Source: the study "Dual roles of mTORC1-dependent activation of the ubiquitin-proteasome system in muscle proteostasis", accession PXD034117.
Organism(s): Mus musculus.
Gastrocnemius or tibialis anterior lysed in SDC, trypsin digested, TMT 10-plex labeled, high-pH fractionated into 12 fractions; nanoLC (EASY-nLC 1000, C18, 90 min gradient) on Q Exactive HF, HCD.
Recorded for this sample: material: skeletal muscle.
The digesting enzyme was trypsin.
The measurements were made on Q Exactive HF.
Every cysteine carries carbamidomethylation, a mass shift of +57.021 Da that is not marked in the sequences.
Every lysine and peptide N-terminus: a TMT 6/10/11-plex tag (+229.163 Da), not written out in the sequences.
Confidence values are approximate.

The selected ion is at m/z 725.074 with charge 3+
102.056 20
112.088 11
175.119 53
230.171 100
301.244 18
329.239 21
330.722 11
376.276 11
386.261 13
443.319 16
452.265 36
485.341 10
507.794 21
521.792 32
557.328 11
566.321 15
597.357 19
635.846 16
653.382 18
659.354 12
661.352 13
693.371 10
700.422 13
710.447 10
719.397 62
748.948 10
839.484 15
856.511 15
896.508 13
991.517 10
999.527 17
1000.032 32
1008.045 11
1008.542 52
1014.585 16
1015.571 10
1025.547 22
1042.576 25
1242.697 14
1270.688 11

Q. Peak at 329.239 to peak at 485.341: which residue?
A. A residue mass of 156.101, that of arginine (R), matches the observed gap of 156.102.

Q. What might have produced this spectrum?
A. VRELEGEVENEQKR (secure, 99%)

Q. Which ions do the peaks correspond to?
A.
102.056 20 E immonium
112.088 11 R-NH3 immonium
175.119 53 y1
230.171 100 tag ion
301.244 18 a1
329.239 21 b1
330.722 11 y3++
376.276 11 n/a
386.261 13 n/a
443.319 16 n/a
452.265 36 y5++
485.341 10 b2
507.794 21 n/a
521.792 32 b7++
557.328 11 n/a
566.321 15 y7++
597.357 19 b3-NH3
635.846 16 b9++
653.382 18 n/a
659.354 12 y9++
661.352 13 n/a
693.371 10 n/a
700.422 13 n/a
710.447 10 b4-NH3
719.397 62 p-NH3+++
748.948 10 n/a
839.484 15 b5-NH3
856.511 15 b5
896.508 13 b6-NH3
991.517 10 n/a
999.527 17 n/a
1000.032 32 n/a
1008.045 11 n/a
1008.542 52 n/a
1014.585 16 a7
1015.571 10 n/a
1025.547 22 b7-NH3
1042.576 25 b7
1242.697 14 a9
1270.688 11 b9

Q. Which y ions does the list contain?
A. y1, y3, y5, y7 and y9.

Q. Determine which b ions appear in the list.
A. b1, b2, b5, b7 and b9.

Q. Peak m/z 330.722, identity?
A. The peak at m/z 330.722 belongs to y3++, i.e. the last 3 residues (QKR), charge 2+.

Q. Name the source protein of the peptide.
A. Myosin-1 (Myh1, Q5SX40), residues 1826 to 1839; it is shared, with other genes numbering 1.